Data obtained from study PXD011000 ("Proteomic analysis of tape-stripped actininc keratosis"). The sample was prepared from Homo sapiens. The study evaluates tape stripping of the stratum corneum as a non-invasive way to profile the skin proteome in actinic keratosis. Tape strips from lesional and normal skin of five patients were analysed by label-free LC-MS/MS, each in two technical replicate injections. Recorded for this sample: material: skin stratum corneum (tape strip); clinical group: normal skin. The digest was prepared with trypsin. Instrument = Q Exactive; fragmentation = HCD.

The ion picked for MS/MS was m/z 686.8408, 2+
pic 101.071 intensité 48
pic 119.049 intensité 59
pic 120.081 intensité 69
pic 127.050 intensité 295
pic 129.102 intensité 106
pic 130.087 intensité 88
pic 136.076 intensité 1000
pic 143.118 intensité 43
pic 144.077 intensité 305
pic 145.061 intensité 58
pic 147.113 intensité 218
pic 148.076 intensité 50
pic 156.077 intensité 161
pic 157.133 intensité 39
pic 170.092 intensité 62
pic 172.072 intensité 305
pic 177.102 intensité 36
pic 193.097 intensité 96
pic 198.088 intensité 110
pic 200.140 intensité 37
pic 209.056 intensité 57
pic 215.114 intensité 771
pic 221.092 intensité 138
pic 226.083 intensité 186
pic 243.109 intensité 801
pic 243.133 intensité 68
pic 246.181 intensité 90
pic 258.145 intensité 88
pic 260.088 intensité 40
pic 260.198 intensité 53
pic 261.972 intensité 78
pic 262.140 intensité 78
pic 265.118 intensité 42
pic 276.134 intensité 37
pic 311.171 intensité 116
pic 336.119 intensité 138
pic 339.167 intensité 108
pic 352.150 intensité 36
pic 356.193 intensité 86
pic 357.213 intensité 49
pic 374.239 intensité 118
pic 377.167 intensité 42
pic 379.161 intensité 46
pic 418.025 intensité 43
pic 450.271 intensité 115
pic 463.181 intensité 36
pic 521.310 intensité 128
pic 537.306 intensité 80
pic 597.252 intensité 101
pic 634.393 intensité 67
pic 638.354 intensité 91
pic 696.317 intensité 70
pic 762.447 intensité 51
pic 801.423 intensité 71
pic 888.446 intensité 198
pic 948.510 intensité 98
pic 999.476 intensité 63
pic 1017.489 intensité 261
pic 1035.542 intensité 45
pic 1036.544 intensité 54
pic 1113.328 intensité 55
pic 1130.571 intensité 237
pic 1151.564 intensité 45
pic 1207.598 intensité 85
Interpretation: [+57.0215]-NALESYTYNIK (80%)
Measured neutral mass: 1371.667 Da
What each peak is: 147.113 y1 +K; 260.198 y2 +I; 374.239 y3 +N; 537.306 y4 +Y; 638.354 y5 +T; 801.423 y6 +Y; 888.446 y7 +S; 1017.489 y8 +E; 1130.571 y9 +L; 172.072 b1 +[+57.0215]-N; 243.109 b2 +A; 356.193 b3 +L; 129.102 y1-H2O; 130.087 y1-NH3; 357.213 y3-NH3; 999.476 y8-H2O; 226.083 b2-NH3; 339.167 b3-NH3; 144.077 a1; 215.114 a2; 243.133 internal-LE; 265.118 internal-YT; 352.150 internal-SYT; 379.161 internal-TYN; 136.076 imm(Y)